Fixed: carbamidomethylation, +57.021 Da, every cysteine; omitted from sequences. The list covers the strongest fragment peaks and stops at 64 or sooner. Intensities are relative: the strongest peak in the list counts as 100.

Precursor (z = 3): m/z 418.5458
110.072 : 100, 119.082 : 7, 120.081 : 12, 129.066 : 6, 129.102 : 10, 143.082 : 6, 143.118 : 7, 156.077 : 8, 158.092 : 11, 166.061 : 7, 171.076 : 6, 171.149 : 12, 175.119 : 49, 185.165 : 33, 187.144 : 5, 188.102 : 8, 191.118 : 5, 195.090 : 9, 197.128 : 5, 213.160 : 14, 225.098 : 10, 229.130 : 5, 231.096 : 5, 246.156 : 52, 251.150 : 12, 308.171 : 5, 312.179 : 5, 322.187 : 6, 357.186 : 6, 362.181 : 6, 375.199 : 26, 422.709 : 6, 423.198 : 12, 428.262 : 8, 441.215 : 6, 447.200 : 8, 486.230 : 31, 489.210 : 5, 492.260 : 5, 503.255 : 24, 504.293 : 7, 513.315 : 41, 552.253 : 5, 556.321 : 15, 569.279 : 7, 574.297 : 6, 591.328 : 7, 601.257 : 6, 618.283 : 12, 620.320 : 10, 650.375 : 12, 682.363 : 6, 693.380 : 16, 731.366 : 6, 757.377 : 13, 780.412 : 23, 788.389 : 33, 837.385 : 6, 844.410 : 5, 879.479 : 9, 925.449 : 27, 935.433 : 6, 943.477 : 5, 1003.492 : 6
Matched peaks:
m/z 110.07: imm H
m/z 158.09: y1-NH3
m/z 175.12: y1
m/z 188.10: y3^2
m/z 195.09: int HG
m/z 229.13: y2-NH3
m/z 246.16: y2
m/z 251.15: int LH
m/z 308.17: int LHG
m/z 357.19: y3-H2O
m/z 375.20: y3
m/z 423.20: int HGLD
m/z 486.23: y4-NH3
m/z 503.26: y4
m/z 601.26: y5-NH3
m/z 618.28: y5
m/z 731.37: y6
m/z 788.39: y7
m/z 925.45: y8
Possible peptides:
1. NTLHGLDQEAR (99%)
Theoretical neutral mass: 1252.6160 Da
Intensity explained: 51%
Observed mass: 1252.616 Da
Stretches of unproven order: N1-L3

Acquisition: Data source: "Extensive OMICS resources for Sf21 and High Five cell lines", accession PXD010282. The study covers Spodoptera frugiperda and Trichoplusia ni. Conditions of this sample: strain: Sf21; material: cells; extract: tryptic peptides, high pH reversed-phase prefractionated; method: MaxQuant Andromeda peak list, HCD FTMS. The protease here was trypsin. The software merged each recognised isotope cluster into one peak at charge 1.